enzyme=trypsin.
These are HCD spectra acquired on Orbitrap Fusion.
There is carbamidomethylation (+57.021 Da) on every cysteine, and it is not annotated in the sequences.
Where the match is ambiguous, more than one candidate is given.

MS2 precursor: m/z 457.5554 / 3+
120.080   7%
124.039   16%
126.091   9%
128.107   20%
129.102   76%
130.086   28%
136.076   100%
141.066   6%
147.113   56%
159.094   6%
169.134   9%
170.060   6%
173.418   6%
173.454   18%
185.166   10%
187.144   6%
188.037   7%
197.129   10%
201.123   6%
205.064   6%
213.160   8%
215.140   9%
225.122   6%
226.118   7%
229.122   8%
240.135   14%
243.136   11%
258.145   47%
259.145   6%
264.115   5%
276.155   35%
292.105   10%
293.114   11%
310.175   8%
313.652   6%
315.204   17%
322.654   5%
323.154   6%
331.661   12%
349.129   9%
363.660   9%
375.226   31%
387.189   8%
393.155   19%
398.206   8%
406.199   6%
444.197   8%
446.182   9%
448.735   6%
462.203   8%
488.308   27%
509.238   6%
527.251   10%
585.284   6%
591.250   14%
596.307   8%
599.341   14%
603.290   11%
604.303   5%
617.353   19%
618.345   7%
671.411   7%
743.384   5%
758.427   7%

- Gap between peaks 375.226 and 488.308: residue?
  Gap 113.082: leucine or isoleucine (L/I), residue mass 113.084.

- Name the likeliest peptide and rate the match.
  GM[Oxidation]KEEYELVEK 99%

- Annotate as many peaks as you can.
  147.113 y1; 276.155 y2; 375.226 y3; 488.308 y4; 617.353 y5; 205.064 b2; 462.203 b4; 591.250 b5; 129.102 y1-18; 130.086 y1-17; 258.145 y2-18; 599.341 y5-18; 141.066 b2-64; 398.206 b4-64; 444.197 b4-18; 185.166 internal LV-28; 213.160 internal LV; 215.140 internal EL-28; 225.122 internal EL-18; 243.136 internal EL; 293.114 internal EY; 387.189 internal KEE; 406.199 internal YEL; 136.076 immonium Y

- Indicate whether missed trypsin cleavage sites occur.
  Yes, 1: after K3.

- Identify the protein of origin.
  L-serine ammonia-lyase (sdaA, D5RCJ4), residues 248 to 258.

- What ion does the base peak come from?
  At m/z 136.076 the ion is immonium Y, which denotes the immonium ion of tyrosine.